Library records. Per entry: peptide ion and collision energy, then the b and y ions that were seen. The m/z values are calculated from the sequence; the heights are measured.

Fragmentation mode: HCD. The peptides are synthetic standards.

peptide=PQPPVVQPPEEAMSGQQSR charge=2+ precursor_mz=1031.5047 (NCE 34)
175.12	18 y1
226.12	16 b2
658.80	12 y12++
864.40	8 y8
918.95	42 y17++
1219.54	12 y11
1316.59	100 y12
1444.65	14 y13
1543.72	8 y14
1544.74	9 b15

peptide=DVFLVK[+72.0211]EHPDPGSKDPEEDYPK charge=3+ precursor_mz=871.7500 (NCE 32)
147.11	18 y1
215.10	69 b2
244.17	47 y2
362.17	63 b3
390.67	1 y6++
407.23	28 y3
439.20	5 y7++
475.26	26 b4
522.26	13 y4
560.76	2 y9++
569.30	1 b9++
574.32	6 b5
604.28	12 y10++
651.30	6 y5
681.31	100 y12++
738.83	3 y13++
774.44	4 b6
780.34	3 y6
787.35	14 y14++
855.88	10 y15++
868.93	1 b15++
877.39	46 y7
917.45	1 b16++
920.41	10 y16++
992.42	2 y8
1020.46	28 y17++
1040.54	10 b8
1046.50	3 b18++
1070.00	40 y18++
1120.52	4 y9
1126.54	9 y19++
1200.07	21 y20++
1207.55	6 y10
1252.62	26 b10
1264.57	2 y11
1361.62	15 y12
1406.70	1 b12
1476.65	1 y13
1621.82	1 b14

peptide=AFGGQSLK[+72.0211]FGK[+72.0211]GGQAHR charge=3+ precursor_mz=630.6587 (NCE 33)
156.59	1 y2++
175.12	24 y1
192.11	1 y3++
219.11	24 b2
256.14	1 y4++
276.13	6 b3
284.65	1 y5++
312.18	15 y2
313.16	3 y6++
333.16	2 b4
383.21	11 y3
413.22	4 y7++
441.73	6 y8++
461.21	2 b5
511.27	5 y4
515.26	12 y9++
533.27	1 b10++
548.25	1 b6
568.30	15 y5
615.32	22 y10++
625.32	76 y6
633.33	1 b11++
661.33	2 b7
671.86	8 y11++
715.38	19 y12++
754.38	1 b14++
779.41	3 y13++
807.92	7 y14++
825.43	18 y7
836.43	40 y15++
861.45	2 b8
882.45	92 y8
909.97	3 y16++
1008.51	1 b9
1029.52	100 y9
1065.54	1 b10
1229.64	41 y10
1342.72	9 y11
1429.75	8 y12

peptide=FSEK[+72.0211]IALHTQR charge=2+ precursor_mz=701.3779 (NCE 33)
175.12	100 y1
235.11	56 b2
303.18	5 y2
364.15	5 b3
404.23	18 y3
541.28	29 y4
564.27	11 b4
654.37	18 y5
725.41	60 y6
838.49	41 y7
1038.61	8 y8
1167.65	5 y9

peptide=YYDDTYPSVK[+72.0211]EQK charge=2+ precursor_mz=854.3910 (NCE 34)
147.11	3 y1
275.17	6 y2
327.13	12 b2
404.21	6 y3
442.16	8 b3
444.25	2 y7++
557.19	5 b4
604.33	27 y4
658.24	5 b5
703.40	8 y5
790.43	11 y6
887.48	100 y7
1050.55	20 y8
1151.59	8 y9
1266.62	7 y10
1381.65	13 y11
1544.71	1 y12

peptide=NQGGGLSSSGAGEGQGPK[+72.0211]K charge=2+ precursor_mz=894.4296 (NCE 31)
147.11	38 y1
243.11	100 b2
300.13	20 b3
347.23	5 y2
357.15	10 b4
414.17	13 b5
444.28	32 y3
501.30	73 y4
527.26	16 b6
587.79	2 y12++
614.29	11 b7
629.36	7 y5
686.38	69 y6
701.32	5 b8
773.38	7 y17++
788.35	6 b9
815.43	9 y7
837.41	6 y18++
845.37	1 b10
872.45	72 y8
916.41	1 b11
943.48	11 y9
973.43	5 b12
1000.51	50 y10
1087.54	43 y11
1159.50	1 b14
1174.57	59 y12
1261.60	84 y13
1287.56	2 b15
1344.58	2 b16
1374.69	16 y14
1431.71	12 y15
1441.63	2 b17
1488.73	19 y16
1545.75	42 y17

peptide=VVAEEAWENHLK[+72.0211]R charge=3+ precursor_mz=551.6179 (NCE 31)
175.12	29 y1
199.14	87 b2
270.18	14 b3
313.19	2 y4++
370.21	1 y5++
375.24	17 y2
434.74	6 y6++
488.32	19 y3
527.78	32 y7++
528.27	22 b5
563.29	29 y8++
599.30	1 b6
625.38	18 y4
627.81	29 y9++
692.34	21 y10++
727.85	100 y11++
739.42	31 y5
777.39	18 y12++
868.46	50 y6
914.43	1 b8
1054.54	37 y7
1125.58	15 y8
1254.62	8 y9
1278.61	1 b11
1383.67	1 y10
1454.70	1 y11

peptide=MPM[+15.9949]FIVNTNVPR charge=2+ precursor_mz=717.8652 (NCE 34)
175.12	16 y1
229.10	3 b2
272.17	43 y2
371.24	7 y3
485.28	7 y4
586.33	10 y5
700.37	42 y6
799.44	100 y7
912.53	76 y8
1059.59	28 y9

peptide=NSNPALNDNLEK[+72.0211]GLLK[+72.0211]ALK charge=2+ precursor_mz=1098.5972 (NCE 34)
147.11	37 y1
202.08	100 b2
260.20	30 y2
316.13	30 b3
331.23	74 y3
413.18	20 b4
484.22	22 b5
531.35	88 y4
597.30	14 b6
644.43	50 y5
814.54	75 y7
941.04	16 y16++
1014.66	61 y8
1143.70	60 y9
1256.78	29 y10
1370.83	31 y11
1485.85	24 y12
1599.90	57 y13
1712.98	22 y14
1784.02	10 y15
1881.07	14 y16

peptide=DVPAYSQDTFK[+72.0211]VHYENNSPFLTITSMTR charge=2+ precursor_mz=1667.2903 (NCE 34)
175.12	37 y1
383.19	44 b4
595.29	76 y5
708.37	65 y6
809.42	38 y7
922.50	47 y8
1166.62	100 y10
1253.66	38 y11
1560.73	86 b13
1610.78	86 y14
1773.85	72 y15
1910.91	100 y16

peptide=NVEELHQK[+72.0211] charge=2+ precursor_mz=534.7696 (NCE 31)
110.07	17 Imm-H
214.12	72 b2
219.13	1 y1
343.16	35 b3
347.19	24 y2
363.69	13 y5++
425.71	1 b7++
428.21	14 y6++
484.25	56 y3
585.29	1 b5
722.35	3 b6
726.38	100 y5
855.42	90 y6

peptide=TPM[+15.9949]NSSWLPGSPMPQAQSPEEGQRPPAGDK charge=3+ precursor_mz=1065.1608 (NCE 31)
147.11	2 y1
199.11	3 b2
319.16	3 y3
390.20	1 y4
460.19	3 b4
463.25	4 y9++
527.77	1 y10++
547.22	4 b5
584.30	10 y6
634.25	5 b6
640.82	9 y12++
684.33	4 y13++
783.88	3 y15++
820.33	4 b7
868.46	2 y8
896.43	17 y17++
925.48	4 y9
933.41	23 b8
1010.48	15 y19++
1054.00	3 y20++
1082.51	6 y21++
1087.49	2 b10
1131.03	100 y22++
1174.52	3 b11
1183.57	1 y11
1187.58	19 y23++
1280.62	14 y24++
1280.62	14 y12
1305.59	1 b24++
1324.13	6 y25++
1367.65	8 y26++
1367.66	8 y13
1402.61	2 b13
1424.67	1 y27++
1495.71	1 y14
1498.19	1 y28++
1566.75	3 y15
1791.86	4 y17
1922.90	1 y18